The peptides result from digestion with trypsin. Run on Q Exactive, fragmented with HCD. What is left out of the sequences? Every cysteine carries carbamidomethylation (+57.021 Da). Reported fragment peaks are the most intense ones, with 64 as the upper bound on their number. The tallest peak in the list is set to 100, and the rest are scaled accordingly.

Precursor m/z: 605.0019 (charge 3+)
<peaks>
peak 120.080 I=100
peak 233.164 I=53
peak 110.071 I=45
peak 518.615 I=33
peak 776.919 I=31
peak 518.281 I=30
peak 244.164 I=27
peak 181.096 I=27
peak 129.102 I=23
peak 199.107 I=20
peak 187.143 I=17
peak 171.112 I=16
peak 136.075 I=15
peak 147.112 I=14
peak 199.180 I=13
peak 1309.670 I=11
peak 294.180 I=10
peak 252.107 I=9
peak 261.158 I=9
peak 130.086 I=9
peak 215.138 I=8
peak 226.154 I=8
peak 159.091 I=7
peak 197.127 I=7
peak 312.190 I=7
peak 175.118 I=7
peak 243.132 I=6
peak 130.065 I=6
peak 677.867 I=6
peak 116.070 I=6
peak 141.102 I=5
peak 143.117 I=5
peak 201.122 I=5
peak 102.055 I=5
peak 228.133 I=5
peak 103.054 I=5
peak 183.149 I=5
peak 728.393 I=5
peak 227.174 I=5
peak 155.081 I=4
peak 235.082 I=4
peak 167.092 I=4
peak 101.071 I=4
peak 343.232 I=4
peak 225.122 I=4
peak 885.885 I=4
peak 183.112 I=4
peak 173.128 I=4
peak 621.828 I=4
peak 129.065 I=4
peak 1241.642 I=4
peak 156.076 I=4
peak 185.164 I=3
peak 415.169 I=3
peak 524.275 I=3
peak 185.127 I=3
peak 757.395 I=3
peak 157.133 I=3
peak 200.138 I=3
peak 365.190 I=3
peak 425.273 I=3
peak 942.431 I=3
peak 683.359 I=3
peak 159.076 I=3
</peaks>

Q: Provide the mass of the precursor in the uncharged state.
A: 1811.984 Da, which is the difference m/z − 1.00728 multiplied by 3.

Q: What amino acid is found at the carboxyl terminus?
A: Lysine, K.

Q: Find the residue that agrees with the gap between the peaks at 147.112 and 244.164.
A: The spacing of 97.052 matches proline (P), whose residue mass is 97.053.

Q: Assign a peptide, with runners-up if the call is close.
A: FIPTIIEEINHYVPK
Assignment confidence: 99%
Other contenders: -

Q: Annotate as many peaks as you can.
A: {"y1": 147.11, "y2": 244.16, "y3": 343.23, "y6": 757.40, "y10": 1241.64, "y11++": 677.87, "y12++": 728.39, "y13++": 776.92, "y13+++": 518.28, "b2": 261.16, "y1-H2O": 129.10, "y1-NH3": 130.09, "y2-H2O": 226.15, "a2": 233.16, "PT-CO internal": 171.11, "PT-H2O internal": 181.10, "TI-CO internal": 187.14, "VP internal": 197.13, "PT internal": 199.11, "II-CO internal": 199.18, "IN-CO internal": 200.14, "TI internal": 215.14, "IE-H2O internal": 225.12, "II internal": 227.17, "IN internal": 228.13, "IE internal": 243.13, "NH internal": 252.11, "IPT-H2O internal": 294.18, "IPT internal": 312.19, "INH internal": 365.19, "NHY internal": 415.17, "IPTI internal": 425.27, "PTIIEE internal": 683.36, "imm. E": 102.06, "imm. H": 110.07, "imm. F": 120.08, "imm. Y": 136.08, "y13+++ isotope": 518.62}